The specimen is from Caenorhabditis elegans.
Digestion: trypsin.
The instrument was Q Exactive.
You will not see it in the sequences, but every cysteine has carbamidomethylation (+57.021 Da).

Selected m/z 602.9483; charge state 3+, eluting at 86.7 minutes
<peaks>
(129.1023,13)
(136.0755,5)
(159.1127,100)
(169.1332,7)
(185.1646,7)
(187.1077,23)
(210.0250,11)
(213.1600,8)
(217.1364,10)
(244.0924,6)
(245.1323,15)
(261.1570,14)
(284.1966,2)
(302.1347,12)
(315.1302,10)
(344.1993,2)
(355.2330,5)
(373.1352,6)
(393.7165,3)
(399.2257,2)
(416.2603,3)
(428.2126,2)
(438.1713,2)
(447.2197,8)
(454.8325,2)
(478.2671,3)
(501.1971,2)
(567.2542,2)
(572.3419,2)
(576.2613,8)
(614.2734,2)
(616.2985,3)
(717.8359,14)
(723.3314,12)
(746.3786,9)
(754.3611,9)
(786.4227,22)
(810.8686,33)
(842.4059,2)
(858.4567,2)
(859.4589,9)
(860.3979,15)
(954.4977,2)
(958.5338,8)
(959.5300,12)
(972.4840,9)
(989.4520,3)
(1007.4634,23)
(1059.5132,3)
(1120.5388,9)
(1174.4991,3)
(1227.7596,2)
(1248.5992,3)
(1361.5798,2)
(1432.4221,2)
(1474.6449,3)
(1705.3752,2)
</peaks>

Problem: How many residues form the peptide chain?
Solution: A total of 16 residues.

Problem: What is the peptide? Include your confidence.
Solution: SVDAGEQIFHFEGENK (very high)

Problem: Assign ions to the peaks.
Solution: y2 261.1570, y4 447.2197, y5 576.2613, y6 723.3314, y7 860.3979, y8 1007.4634, y9 1120.5388, y10 1248.5992, y12^2 717.8359, y14^2 810.8686, b2 187.1077, b3 302.1347, y1-H2O 129.1023, y8-H2O 989.4520, a2 159.1127, internal EN 244.0924, internal GEQ 315.1302, internal DAGE 373.1352, internal GEQI 428.2126

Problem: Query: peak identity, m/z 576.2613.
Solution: It is y5 at m/z 576.2613: the last 5 residues (EGENK), charge 1+.

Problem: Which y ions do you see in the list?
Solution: y2, y4, y5, y6, y7, y8, y9, y10, y12 and y14.